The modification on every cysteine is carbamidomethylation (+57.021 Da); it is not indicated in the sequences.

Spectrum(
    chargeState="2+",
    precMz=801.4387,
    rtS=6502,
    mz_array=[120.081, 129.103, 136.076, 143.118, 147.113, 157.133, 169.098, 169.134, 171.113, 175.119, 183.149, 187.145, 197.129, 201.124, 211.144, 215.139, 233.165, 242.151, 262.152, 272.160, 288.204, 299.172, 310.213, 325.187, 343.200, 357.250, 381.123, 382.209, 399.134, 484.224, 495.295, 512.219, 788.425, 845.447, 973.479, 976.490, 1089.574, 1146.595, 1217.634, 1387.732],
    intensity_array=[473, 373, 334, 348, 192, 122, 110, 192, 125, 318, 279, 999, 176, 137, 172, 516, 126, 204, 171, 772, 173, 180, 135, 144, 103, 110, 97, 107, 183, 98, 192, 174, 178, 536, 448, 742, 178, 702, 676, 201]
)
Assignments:
int(IG-CO): 143.118
int(IG): 171.113
y1+: 175.119
a2+: 187.145
b2-H2O+: 197.129
b2+: 215.139
int(GIA): 242.151
b3+: 272.160
y2+: 288.204
int(GIAG): 299.172
b6-H2O+: 495.295
y7+: 788.425
y8+: 845.447
y9+: 976.490
y10+: 1089.574
y11+: 1146.595
y12+: 1217.634
y14+: 1387.732
Rank 1: TIGIAGIMGGLNSEIR
Estimated confidence: 99%
Modifications: none; Formula: C68H120N20O22S; Calculated mass: 1600.8607 Da; Precursor mass error: +1.4 ppm; Bonds covered: 10 of 15; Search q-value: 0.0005; Neutral mass: 1600.863 Da; Order not shown by the fragments: T1-I2, G10-E14

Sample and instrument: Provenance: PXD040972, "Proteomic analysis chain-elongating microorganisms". The peptides result from digestion with trypsin. Spectra from Q Exactive, fragmentation method HCD.